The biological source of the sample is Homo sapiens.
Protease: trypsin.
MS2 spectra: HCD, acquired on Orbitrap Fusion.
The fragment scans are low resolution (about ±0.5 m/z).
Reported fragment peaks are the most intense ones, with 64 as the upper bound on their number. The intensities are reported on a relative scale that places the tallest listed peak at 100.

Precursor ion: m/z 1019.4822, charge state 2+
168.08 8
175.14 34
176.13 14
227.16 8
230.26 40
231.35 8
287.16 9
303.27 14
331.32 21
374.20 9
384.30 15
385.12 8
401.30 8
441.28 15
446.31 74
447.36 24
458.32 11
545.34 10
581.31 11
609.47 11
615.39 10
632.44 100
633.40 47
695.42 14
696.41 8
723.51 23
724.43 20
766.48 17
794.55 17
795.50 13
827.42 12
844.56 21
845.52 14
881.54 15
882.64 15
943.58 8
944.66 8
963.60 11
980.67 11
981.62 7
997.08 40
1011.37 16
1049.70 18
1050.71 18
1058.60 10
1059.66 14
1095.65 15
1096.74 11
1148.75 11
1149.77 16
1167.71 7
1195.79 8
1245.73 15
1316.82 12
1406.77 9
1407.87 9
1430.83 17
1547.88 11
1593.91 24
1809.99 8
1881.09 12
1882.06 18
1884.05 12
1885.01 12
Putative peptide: (tmt)-TDYNASVS(fo)VPDSSGPER
Reliability: highly likely
Mods: a TMT 6/10/11-plex tag on the N-terminus and formylation on S8
Formula: C82[13C]4H133N22[15N]O34
Calculated mass: 2036.9490 Da
Backbone bonds with an ion: 14 of 16
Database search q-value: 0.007
Protein: Heterogeneous nuclear ribonucleoprotein K (HNRNPK, P61978)
Protein positions: 70-86
Protein's organism: Homo sapiens
Assignments:
- 175.14: y1
- 401.30: y3
- 458.32: y4
- 545.34: y5
- 632.44: y6
- 844.56: y8
- 943.58: y9
- 1058.60: y10
- 331.32: b1
- 446.31: b2
- 609.47: b3
- 723.51: b4
- 794.55: b5
- 881.54: b6
- 980.67: b7
- 1095.65: b8
- 1406.77: b11
- 287.16: y2-NH3
- 384.30: y3-NH3
- 441.28: y4-NH3
- 615.39: y6-NH3
- 827.42: y8-NH3
- 963.60: b7-NH3
- 303.27: a1
- 581.31: a3
- 695.42: a4
- 766.48: a5
- 447.36: b2 isotope
- 633.40: y6 isotope
- 845.52: y8 isotope
- 981.62: b7 isotope
- 1096.74: b8 isotope
- 1407.87: b11 isotope